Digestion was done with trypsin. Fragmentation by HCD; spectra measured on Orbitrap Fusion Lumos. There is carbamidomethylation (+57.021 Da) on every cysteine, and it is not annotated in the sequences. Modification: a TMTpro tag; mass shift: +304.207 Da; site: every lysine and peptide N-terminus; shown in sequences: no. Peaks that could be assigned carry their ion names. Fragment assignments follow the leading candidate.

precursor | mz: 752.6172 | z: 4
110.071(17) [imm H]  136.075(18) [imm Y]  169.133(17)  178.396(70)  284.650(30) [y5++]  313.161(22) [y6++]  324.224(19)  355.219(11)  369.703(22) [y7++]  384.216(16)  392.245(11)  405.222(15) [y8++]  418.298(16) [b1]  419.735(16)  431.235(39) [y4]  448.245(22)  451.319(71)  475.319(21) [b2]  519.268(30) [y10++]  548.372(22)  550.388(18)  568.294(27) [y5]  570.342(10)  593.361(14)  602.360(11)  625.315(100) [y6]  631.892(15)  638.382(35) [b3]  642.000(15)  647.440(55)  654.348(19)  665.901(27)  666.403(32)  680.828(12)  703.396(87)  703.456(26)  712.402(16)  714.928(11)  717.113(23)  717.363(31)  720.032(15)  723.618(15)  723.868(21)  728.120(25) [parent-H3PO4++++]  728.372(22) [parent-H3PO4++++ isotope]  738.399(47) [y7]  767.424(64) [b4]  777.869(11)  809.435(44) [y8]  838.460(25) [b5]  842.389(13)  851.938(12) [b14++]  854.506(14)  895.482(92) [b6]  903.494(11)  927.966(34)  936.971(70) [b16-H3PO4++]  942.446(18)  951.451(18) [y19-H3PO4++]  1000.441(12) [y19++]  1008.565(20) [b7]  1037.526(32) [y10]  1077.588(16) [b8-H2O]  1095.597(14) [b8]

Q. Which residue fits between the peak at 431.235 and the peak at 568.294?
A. Difference 137.059, in line with histidine (H) (residue mass 137.059).

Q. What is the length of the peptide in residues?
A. Number of residues: 26.

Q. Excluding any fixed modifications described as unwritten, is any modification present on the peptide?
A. Reportable modification: yes; phosphorylation on S16.

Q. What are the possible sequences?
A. LGYEAGLSLEGHGNTS(+79.97)PMALGHGQAR
Probability: 85%
Alternative assignments: LGYEAGLSLEGHGNT(+79.97)SPMALGHGQAR - 15%
The peaks do not settle the modification site.

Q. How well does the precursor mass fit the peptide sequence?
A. Calculation gives m/z 752.6159, hence an error of +1.8 ppm.

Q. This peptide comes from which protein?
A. Microtubule organization protein AKNA (AKNA, Q7Z591), residues 144 to 169.